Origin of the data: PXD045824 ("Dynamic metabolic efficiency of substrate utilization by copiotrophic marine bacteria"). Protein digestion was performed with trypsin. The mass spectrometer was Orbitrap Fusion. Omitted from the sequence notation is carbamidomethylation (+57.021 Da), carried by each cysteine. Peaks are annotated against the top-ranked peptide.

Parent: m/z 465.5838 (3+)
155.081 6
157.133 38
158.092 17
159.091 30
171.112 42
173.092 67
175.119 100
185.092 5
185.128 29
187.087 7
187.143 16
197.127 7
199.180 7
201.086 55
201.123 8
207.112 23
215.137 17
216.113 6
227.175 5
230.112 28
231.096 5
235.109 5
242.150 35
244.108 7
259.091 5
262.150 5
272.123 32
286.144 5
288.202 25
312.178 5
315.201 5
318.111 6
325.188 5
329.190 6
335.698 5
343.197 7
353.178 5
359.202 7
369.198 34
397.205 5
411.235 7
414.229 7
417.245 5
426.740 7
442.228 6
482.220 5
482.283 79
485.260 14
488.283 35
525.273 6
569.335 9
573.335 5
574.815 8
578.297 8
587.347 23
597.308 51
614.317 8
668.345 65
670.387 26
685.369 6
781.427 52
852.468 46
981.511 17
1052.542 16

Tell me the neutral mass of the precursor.
That works out to 1393.730 Da: (m/z − 1.00728) × 3.

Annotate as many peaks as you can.
155.081 → b2-H2O
157.133 → internal LA-CO
158.092 → y1-NH3
171.112 → internal GL
173.092 → b2
175.119 → y1
185.128 → internal LA
201.086 → internal AE
230.112 → b3
242.150 → internal AGL
272.123 → internal AEA
312.178 → y2
315.201 → a4
325.188 → b4-H2O
343.197 → b4
369.198 → y3
414.229 → b5
426.740 → y8^2+
482.283 → y4
525.273 → b6-H2O
574.815 → y11-NH3^2+
597.308 → y5
614.317 → b7
668.345 → y6
781.427 → y7
852.468 → y8
981.511 → y9
1052.542 → y10

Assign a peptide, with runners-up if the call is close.
TAGLAEALADLGHR, 99%